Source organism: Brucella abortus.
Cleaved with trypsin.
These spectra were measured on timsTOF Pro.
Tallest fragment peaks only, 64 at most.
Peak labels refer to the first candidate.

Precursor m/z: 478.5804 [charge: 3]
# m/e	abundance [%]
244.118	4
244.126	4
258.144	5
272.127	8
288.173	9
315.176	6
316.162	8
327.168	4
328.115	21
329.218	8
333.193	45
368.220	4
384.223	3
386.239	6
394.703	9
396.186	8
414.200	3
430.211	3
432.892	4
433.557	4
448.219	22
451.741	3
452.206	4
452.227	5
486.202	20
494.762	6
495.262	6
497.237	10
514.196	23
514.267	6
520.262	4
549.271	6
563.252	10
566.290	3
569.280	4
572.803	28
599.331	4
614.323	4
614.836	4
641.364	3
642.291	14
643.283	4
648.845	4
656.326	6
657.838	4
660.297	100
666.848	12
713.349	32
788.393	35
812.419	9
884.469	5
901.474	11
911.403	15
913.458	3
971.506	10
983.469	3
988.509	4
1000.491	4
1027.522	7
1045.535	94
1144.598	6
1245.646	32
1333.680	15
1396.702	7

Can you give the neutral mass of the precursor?
First m/z − 1.00728, then × 3: 1432.719 Da.

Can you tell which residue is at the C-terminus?
K, that is, lysine.

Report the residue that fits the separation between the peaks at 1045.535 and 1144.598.
The match is valine (V): gap 99.063, residue mass 99.068.

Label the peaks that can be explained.
  258.14 internal TVG
  272.13 b3-H2O
  316.16 y2-NH3
  328.12 internal PDD
  329.22 internal SIK
  333.19 y2
  386.24 internal GSIK
  394.70 y6(2+)
  430.21 y3-H2O
  448.22 y3
  494.76 y8(2+)
  495.26 y8(2+) isotope
  514.20 internal PDDW
  514.27 y9-H2O(2+)
  563.25 y4
  572.80 y10(2+)
  614.32 y11-H2O(2+)
  642.29 y5-H2O
  657.84 y12-H2O(2+)
  660.30 y5
  666.85 y12(2+)
  788.39 y6
  901.47 y7
  988.51 y8
  1027.52 y9-H2O
  1045.54 y9
  1144.60 y10
  1245.65 y11

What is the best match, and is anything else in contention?
* TSTVGSIKPDDWK (very strong)

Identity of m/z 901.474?
m/z 901.474 corresponds to y7, i.e. the last 7 residues (IKPDDWK), charge 1+.

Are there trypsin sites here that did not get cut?
Missed cleavages: none.